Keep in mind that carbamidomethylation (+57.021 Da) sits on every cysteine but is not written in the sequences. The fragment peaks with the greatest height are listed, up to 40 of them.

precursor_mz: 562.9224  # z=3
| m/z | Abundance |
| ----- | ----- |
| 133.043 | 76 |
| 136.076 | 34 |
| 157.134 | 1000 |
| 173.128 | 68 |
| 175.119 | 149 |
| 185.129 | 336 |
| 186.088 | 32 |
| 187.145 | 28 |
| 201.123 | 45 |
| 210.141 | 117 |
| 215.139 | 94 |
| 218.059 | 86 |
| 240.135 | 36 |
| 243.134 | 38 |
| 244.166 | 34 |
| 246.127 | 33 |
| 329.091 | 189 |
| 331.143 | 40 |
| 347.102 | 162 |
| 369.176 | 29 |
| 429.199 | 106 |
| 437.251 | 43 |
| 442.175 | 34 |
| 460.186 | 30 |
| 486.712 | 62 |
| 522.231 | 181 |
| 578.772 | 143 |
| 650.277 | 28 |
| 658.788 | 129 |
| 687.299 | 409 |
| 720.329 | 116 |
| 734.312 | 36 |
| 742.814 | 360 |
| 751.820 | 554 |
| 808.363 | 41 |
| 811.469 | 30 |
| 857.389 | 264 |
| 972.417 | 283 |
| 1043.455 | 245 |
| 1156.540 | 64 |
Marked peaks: 175.119 y1; 437.251 y3; 720.329 y6; 857.389 y7; 429.199 y7++; 972.417 y8; 486.712 y8++; 1043.455 y9; 522.231 y9++; 1156.540 y10; 578.772 y10++; 658.788 y11++; 687.299 y12++; 751.820 y13++; 808.363 y14++; 185.129 b2; 650.277 y11-NH3++; 742.814 y13-H2O++; 157.134 a2; 215.139 internal LE-CO; 218.059 internal GC; 243.134 internal LE; 329.091 internal EGC-H2O; 331.143 internal GCL; 347.102 internal EGC; 460.186 internal LEGC; 133.043 immonium C(cam); 136.076 immonium Y
Top hit: ALEGCLADHN(-17.03)GEYVR (70%)

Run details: Sampled organism(s): Synechocystis sp. PCC 6803 substr. GT-I. Sample details: strain: PCC 6803 substrain GT-I; material: cells; medium: BG-11; setting: turbidostat photobioreactor, artificial day-night light regime, 7% CO2. The proteins underwent trypsin digestion. Tandem mass spectra were obtained on Q Exactive HF by means of HCD fragmentation.